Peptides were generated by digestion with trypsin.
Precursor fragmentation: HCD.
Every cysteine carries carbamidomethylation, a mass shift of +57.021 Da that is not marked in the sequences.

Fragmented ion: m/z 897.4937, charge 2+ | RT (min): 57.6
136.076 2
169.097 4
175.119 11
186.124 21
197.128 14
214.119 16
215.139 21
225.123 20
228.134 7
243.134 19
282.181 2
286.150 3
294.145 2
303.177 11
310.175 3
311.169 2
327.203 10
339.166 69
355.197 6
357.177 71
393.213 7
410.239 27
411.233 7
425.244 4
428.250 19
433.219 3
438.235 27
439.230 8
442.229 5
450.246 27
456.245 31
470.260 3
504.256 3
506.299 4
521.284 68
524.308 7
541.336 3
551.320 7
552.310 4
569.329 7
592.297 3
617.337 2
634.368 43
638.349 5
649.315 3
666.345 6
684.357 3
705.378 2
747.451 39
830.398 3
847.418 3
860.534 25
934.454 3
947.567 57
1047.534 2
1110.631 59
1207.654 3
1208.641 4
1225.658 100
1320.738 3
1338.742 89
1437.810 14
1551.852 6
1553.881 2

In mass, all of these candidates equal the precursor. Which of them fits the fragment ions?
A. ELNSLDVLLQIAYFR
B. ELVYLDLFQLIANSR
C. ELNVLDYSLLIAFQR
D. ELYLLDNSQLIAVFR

C; ELNVLDYSLLIAFQR. b and y ions matched in the spectrum: 5 for A, 3 for B, 21 for C and 5 for D.

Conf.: confident
Assigned peaks:
imm Y	136.076
y1	175.119
internal NV-CO	186.124
internal NV	214.119
a2	215.139
b2-H2O	225.123
internal LN	228.134
b2	243.134
y2-NH3	286.150
y2	303.177
internal LNV	327.203
b3-H2O	339.166
b3	357.177
a4	428.250
y3-NH3	433.219
b4-H2O	438.235
internal NVLD	442.229
y3	450.246
b4	456.245
y4-NH3	504.256
y4	521.284
a5	541.336
b5-H2O	551.320
b5	569.329
y5-NH3	617.337
y5	634.368
b6-H2O	666.345
b6	684.357
y6	747.451
b7-NH3	830.398
b7	847.418
y7	860.534
b8	934.454
y8	947.567
b9	1047.534
y9	1110.631
y10-H2O	1207.654
y10-NH3	1208.641
y10	1225.658
y11-H2O	1320.738
y11	1338.742
y12	1437.810
y13	1551.852